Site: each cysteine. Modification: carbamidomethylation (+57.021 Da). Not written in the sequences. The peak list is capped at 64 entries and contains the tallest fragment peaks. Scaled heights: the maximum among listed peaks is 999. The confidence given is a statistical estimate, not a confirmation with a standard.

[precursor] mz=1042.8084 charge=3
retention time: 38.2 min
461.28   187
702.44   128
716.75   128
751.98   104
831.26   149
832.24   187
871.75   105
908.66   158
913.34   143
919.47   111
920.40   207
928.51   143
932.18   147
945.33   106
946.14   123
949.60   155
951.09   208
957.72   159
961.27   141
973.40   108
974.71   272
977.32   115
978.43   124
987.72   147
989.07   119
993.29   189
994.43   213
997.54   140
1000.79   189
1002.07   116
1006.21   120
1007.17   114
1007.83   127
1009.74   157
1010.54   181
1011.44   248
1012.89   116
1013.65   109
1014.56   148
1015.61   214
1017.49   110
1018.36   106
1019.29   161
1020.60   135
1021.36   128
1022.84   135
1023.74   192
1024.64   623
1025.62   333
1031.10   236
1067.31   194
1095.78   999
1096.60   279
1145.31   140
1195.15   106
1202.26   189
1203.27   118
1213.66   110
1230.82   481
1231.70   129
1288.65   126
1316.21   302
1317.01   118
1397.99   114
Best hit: GAFGYGNGGGVGGGACGDLASEIREDAVAPGCK
Confidence: 0.90
Chemical formula: C129H200N40O47S2; Error: +3.3 ppm; Intensity explained: 32%; Species: Homo sapiens
Ions assigned: 461.28 = y(4) | 702.44 = y(7) | 751.98 = y(14)(2+) | 919.47 = b(11)-H2O | 920.40 = b(11)-NH3 | 974.71 = y(18)(2+) | 994.43 = b(12) | 1012.89 = b(23)(2+) | 1067.31 = y(21)(2+) | 1095.78 = y(22)(2+) | 1145.31 = y(23)(2+) | 1202.26 = y(25)(2+) | 1230.82 = y(26)(2+) | 1316.21 = y(28)(2+) | 1397.99 = y(29)(2+)

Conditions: The sample originates from Homo sapiens. Recorded for this sample: strain: HEK293T; material: nuclear extract; extract: Strep-Tactin pull-down. Enzyme used for proteolysis: trypsin. MS2 spectra: CID, acquired on Orbitrap Fusion Lumos. Fragment m/z values are accurate only to about 0.5.